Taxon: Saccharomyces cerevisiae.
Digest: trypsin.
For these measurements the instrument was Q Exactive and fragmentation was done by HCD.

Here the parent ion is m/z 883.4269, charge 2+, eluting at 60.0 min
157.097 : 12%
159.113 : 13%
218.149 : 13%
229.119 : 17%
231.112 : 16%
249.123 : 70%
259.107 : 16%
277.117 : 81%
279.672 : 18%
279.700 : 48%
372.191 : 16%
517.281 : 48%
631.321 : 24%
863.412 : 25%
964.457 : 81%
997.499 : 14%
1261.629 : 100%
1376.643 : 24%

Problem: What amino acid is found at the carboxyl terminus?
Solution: Lysine, written K.

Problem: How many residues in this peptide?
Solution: A total of 16 residues.

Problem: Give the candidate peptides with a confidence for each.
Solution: EFIDPSITTMNPAMAK
Confidence: almost certain
Also possible: none

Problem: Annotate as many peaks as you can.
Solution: 1261.629 -> y12 | 277.117 -> b2 | 964.457 -> y9 | 249.123 -> a2 | 517.281 -> y5 | 863.412 -> y8 | 1376.643 -> y13 | 631.321 -> y6 | 229.119 -> internal-ID | 259.107 -> b2-H2O | 372.191 -> b3-H2O | 218.149 -> y2

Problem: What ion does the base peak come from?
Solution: That's y12 at m/z 1261.629, in other words the last 12 residues (PSITTMNPAMAK), charge 1+.

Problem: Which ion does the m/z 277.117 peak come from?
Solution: Identity of m/z 277.117: b2 - the first 2 residues (EF), charge 1+.